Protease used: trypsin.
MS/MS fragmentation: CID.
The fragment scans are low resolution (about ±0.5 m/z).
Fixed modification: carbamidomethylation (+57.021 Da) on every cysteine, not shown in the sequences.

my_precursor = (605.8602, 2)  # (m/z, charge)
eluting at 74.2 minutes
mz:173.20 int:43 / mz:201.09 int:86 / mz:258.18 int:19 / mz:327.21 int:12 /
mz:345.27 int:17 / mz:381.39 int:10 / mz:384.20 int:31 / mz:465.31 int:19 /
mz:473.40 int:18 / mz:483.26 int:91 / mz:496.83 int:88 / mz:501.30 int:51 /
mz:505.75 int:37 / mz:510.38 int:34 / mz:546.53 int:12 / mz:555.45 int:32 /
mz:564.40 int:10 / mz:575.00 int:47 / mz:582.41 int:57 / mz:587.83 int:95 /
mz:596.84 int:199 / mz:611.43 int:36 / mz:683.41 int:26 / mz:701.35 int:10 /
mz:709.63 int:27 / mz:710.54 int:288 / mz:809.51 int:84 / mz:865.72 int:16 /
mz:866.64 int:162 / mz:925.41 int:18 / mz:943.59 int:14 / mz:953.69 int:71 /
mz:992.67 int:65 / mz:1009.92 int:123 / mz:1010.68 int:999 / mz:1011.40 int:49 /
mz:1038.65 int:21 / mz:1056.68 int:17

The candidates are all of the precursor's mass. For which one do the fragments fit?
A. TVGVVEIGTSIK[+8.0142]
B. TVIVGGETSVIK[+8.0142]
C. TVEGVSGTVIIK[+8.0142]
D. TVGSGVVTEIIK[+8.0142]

Answer: D
The matched b and y ions number 8 for A, 6 for B, 7 for C and 17 for D.

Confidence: 0.99
Peak assignments: 173.20 = a2, 201.09 = b2, 258.18 = b3, 327.21 = b4-18, 381.39 = y3, 384.20 = b5-18, 483.26 = b6-18, 496.83 = y10-18^2, 501.30 = b6, 505.75 = y10^2, 510.38 = y4, 555.45 = y11^2, 582.41 = b7-18, 596.84 = parent-18^2, 611.43 = y5, 683.41 = b8-18, 710.54 = y6, 809.51 = y7, 866.64 = y8, 943.59 = b10, 953.69 = y9, 992.67 = y10-18, 1010.68 = y10, 1038.65 = b11-18, 1056.68 = b11